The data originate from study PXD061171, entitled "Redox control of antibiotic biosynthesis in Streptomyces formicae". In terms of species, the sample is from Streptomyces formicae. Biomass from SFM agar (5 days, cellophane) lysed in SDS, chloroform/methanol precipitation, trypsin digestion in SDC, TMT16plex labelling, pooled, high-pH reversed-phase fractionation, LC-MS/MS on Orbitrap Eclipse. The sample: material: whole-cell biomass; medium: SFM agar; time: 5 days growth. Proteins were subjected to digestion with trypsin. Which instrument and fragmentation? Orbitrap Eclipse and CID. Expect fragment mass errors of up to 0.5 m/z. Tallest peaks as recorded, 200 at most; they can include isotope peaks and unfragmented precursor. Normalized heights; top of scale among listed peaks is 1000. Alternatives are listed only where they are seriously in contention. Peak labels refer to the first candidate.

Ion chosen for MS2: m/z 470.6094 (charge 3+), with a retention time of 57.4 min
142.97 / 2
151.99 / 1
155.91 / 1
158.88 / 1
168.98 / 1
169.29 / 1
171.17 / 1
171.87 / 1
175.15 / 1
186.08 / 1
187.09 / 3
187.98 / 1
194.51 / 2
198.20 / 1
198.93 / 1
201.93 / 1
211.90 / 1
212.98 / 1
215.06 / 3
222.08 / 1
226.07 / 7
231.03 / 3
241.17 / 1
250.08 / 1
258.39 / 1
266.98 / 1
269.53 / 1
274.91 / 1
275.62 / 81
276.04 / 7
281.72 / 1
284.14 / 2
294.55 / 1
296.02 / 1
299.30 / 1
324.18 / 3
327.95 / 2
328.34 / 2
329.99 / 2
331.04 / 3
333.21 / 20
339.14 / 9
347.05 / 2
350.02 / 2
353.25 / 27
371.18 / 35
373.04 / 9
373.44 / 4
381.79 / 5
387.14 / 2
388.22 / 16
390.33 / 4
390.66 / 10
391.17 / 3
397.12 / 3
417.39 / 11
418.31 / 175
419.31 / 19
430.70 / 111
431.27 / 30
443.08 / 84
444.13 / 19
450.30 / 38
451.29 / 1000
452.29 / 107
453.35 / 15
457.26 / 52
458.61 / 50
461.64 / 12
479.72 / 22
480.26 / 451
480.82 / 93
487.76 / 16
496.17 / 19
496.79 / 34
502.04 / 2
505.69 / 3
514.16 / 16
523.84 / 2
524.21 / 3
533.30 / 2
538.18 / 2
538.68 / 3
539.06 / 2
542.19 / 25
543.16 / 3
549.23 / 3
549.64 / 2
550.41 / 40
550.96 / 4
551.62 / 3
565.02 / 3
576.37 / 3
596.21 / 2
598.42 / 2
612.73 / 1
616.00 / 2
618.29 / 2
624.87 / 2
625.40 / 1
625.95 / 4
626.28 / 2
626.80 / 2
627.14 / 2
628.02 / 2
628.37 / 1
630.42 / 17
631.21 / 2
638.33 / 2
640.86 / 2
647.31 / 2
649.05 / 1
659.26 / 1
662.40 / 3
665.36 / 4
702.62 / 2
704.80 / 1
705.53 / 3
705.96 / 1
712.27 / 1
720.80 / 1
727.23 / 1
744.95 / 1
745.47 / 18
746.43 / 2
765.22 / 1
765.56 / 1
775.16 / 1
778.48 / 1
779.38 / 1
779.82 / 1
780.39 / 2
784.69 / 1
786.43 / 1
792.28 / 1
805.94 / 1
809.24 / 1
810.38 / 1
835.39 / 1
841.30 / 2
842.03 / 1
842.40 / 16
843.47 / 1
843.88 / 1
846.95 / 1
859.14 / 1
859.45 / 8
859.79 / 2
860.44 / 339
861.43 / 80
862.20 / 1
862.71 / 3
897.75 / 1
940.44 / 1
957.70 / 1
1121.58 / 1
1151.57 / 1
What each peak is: 451.29 y1 +K(tmtpro), 550.41 y2 +V, 275.62 y2^2, 333.21 y3^2 +D, 496.79 y6^2 +PDD, 418.31 b1 +(tmtpro)-I, 860.44 b5, 430.70 b5^2, 480.26 b6^2 +V, 419.31 b1+i, 452.29 y1+i, 861.43 b5+i
Candidate sequences:
#1 (tmtpro)-IPDDDVK(tmtpro)	0.99
Modified residues: a TMTpro tag on the N-terminus and a TMTpro tag on K7 | Monoisotopic mass: 1408.8059 Da | Mass error: +0.3 ppm | Explained intensity: 74% | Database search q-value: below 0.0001 | Protein match: Acyl carrier protein (acpP, A0A291Q7K8) | Location: 59-65 | Species: Streptomyces formicae | Order taken from the database: P2-D4